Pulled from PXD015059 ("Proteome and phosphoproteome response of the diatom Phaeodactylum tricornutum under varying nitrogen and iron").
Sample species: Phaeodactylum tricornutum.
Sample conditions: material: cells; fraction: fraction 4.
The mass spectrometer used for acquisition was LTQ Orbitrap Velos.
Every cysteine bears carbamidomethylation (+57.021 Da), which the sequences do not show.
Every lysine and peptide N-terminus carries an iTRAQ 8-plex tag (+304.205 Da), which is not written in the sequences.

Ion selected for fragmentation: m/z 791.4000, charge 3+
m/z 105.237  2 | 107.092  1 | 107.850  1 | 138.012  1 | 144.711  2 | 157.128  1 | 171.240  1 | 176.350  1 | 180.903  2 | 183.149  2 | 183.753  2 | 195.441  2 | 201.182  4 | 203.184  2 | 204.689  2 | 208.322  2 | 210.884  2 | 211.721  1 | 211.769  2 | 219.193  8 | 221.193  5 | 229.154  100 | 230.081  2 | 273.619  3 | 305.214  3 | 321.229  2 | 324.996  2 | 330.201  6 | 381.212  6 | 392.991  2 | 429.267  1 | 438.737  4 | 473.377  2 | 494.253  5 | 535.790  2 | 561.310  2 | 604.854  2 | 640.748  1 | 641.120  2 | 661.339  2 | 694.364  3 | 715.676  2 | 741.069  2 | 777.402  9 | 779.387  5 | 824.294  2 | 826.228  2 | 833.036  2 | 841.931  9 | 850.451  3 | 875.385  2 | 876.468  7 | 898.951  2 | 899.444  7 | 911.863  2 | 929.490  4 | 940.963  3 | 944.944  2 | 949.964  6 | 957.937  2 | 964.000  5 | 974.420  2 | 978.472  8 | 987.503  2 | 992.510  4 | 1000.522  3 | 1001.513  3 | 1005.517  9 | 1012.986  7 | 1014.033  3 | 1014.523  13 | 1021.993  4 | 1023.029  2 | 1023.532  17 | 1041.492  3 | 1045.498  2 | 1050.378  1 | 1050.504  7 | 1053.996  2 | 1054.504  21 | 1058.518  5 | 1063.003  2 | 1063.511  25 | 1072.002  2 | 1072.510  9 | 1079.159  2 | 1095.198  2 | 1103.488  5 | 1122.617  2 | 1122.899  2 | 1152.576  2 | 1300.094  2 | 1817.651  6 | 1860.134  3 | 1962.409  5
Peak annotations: 229.15 = y2 +PI, 330.20 = y3 +T, 1122.62 = y8, 694.36 = b5, 875.39 = b6 +T(+79.97), 1103.49 = b8 +VE, 841.93 = b10++ +FK, 899.44 = b11++ +D, 949.96 = b12++ +T, 978.47 = b13++ +G, 1021.99 = b14++ +S, 1072.51 = b15++ +T, 777.40 = b6-H3PO4, 876.47 = b7-H3PO4, 1005.52 = b8-H3PO4, 1152.58 = b9-H3PO4, 850.45 = b11-H3PO4++, 940.96 = b12-H2O++, 929.49 = b13-H3PO4++, 1012.99 = b14-H2O++, 1023.53 = b15-H3PO4++, 1063.51 = b15-H2O++, 305.21 = cleaved tag
Peptide candidates:
1. SASGST(+79.97)VEFKDTGSTPI | 0.85
2. SASGS(+79.97)TVEFKDTGSTPI | 0.10
The site of the modification is ambiguous.
Modified residues: phosphorylation on T6; Error: +0.5 ppm